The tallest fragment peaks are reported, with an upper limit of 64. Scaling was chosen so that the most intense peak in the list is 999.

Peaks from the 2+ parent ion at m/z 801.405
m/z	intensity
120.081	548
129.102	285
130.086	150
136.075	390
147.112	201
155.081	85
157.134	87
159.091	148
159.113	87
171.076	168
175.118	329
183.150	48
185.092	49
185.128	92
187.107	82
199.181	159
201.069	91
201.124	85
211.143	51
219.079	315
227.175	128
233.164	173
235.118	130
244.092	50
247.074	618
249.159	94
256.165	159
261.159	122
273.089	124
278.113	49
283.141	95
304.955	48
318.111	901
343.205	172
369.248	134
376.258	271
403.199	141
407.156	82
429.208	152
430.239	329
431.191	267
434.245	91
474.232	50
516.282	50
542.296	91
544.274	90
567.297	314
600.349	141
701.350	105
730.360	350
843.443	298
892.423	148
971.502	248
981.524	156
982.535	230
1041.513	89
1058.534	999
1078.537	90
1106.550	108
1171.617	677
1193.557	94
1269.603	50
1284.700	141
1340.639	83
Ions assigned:
| m/z | ion |
|---|---|
| 175.118 | y1 +R |
| 343.205 | y3 +PA |
| 430.239 | y4 +S |
| 567.297 | y5 +H |
| 730.360 | y6 +Y |
| 843.443 | y7 +L |
| 971.502 | y8 +Q |
| 1058.534 | y9 +S |
| 1171.617 | y10 +L |
| 1284.700 | y11 +L |
| 247.074 | b2 +N[Deamidated]M |
| 318.111 | b3 +A |
| 431.191 | b4 +L |
| 544.274 | b5 +L |
| 1041.513 | y9-NH3 |
| 219.079 | a2 |
| 403.199 | a4 |
| 516.282 | a5 |
| 157.134 | AL-CO internal |
| 185.092 | SP internal |
| 185.128 | AL internal |
| 199.181 | LL-CO internal |
| 201.124 | LS internal |
| 227.175 | LL internal |
| 136.075 | immonium Y |
Top hit: N[Deamidated]MALLSQLYHSPAR, 99%
PTMs: deamidation on N1; Formula: C70H112N20O21S; Backbone bonds with an ion: 11 of 13; Protein: ELAV-like protein 1 (Elavl1, P70372); Precursor neutral mass: 1600.795 Da

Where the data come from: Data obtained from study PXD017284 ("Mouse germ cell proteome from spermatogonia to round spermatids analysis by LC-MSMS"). Derived from Mus musculus. The sample: material: male germ cells; fraction: fraction 5. The proteins underwent trypsin digestion. The instrument was Q Exactive HF, and the fragmentation method was HCD.